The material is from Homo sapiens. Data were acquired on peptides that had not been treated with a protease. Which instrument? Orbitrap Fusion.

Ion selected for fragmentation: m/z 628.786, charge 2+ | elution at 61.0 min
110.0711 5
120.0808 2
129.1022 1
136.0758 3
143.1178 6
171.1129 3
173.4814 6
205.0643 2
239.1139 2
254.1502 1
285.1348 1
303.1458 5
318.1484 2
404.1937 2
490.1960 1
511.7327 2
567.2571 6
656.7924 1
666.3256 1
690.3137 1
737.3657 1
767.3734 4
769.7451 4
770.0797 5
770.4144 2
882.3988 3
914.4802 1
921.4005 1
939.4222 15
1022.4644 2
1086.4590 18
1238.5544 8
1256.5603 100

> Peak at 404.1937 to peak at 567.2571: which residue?
The gap equals 163.0634 and corresponds to tyrosine (Y), which has a residue mass of 163.0633.

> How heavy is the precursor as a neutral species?
1255.557 Da, calculated as (m/z − 1.00728) × 2.

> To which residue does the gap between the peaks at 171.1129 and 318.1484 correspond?
Gap: 147.0355 | Match: methionine (M) with oxidation | Residue mass: 147.0354

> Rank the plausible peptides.
GLM(ox)GDTVYTHF - very strong

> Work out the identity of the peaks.
m/z 110.07: immonium H
m/z 120.08: immonium F
m/z 136.08: immonium Y
m/z 143.12: a2
m/z 171.11: b2
m/z 254.15: b3-CH4SO
m/z 285.13: y2-H2O
m/z 303.15: y2
m/z 318.15: b3
m/z 404.19: y3
m/z 490.20: b5
m/z 567.26: y4
m/z 666.33: y5
m/z 690.31: b7
m/z 767.37: y6
m/z 882.40: y7
m/z 939.42: y8
m/z 1022.46: y9-CH4SO
m/z 1086.46: y9
m/z 1256.56: parent

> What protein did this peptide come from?
Kidney mitochondrial carrier protein 1 (SLC25A30, Q5SVS4), residues 194 to 204.

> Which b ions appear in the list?
b2, b3, b5 and b7.

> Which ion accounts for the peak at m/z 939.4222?
The ion observed at m/z 939.4222 is y8. It represents the last 8 residues (GDTVYTHF), charge 1+.

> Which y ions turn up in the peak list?
y2, y3, y4, y5, y6, y7, y8 and y9.